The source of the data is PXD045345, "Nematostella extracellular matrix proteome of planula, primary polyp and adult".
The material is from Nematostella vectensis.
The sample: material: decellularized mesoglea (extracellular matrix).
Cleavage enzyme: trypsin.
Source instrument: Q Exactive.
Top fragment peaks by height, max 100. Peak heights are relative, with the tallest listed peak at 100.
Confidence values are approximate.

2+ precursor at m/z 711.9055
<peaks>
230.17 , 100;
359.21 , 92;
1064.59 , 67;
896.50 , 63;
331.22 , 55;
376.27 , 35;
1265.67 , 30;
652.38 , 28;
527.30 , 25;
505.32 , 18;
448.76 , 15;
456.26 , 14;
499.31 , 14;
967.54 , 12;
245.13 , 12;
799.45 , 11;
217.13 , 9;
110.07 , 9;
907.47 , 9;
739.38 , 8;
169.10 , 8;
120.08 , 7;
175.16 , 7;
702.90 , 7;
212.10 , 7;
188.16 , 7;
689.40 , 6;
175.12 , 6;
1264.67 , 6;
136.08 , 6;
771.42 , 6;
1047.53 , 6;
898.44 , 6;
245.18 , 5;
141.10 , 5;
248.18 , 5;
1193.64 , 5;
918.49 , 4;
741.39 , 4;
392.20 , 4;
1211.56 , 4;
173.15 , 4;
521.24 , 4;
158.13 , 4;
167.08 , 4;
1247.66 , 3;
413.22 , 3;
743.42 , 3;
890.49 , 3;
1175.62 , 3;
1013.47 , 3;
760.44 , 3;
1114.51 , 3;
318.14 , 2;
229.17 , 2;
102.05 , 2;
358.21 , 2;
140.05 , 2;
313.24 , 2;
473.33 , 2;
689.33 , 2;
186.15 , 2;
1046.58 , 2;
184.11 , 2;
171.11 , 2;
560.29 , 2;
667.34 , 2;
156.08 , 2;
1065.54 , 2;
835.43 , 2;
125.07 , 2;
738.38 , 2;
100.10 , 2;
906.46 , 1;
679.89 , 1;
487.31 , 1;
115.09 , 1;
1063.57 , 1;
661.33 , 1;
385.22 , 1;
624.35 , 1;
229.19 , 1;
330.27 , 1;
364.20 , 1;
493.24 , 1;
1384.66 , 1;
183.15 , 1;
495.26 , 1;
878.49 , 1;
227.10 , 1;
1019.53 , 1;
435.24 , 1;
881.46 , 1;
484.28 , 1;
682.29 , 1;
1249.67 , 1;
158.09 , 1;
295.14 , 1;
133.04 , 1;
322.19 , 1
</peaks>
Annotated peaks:
- y(1), 376.27
- y(2), 505.32
- y(3), 652.38
- y(4), 799.45
- y(5), 896.50
- y(5) 2+, 448.76
- y(6), 967.54
- y(6) 2+, 484.28
- y(7), 1064.59
- b(1), 359.21
- b(2), 456.26
- b(3), 527.30
- b(4), 624.35
- b(5), 771.42
- b(6), 918.49
- b(7), 1047.53
- y(2)-H2O, 487.31
- y(5)-H2O, 878.49
- y(7)-H2O, 1046.58
- a(1), 331.22
- a(3), 499.31
- a(5), 743.42
- a(6), 890.49
- a(7), 1019.53
- precursor-H2O 2+, 702.90
- PA-CO internal, 141.10
- PA internal, 169.10
- PF-CO internal, 217.13
- PF internal, 245.13
- FF internal, 295.14
- PFF internal, 392.20
- PAPF internal, 413.22
- PFFE internal, 521.24
- PAPFF internal, 560.29
- PAPFFE internal, 689.33
- imm E, 102.05
- imm F, 120.08
- whole tag, 230.17
Ranked matches:
1. (tmt)-EPAPFFEK(tmt) (very high)
Formula: C63[13C]8H105N11[15N]2O17 | Calculated mass: 1421.7960 Da | Mass error: +0.3 ppm | Matched intensity: 75% | Bonds covered: 7 of 7 | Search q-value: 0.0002 | Order not shown by the fragments: none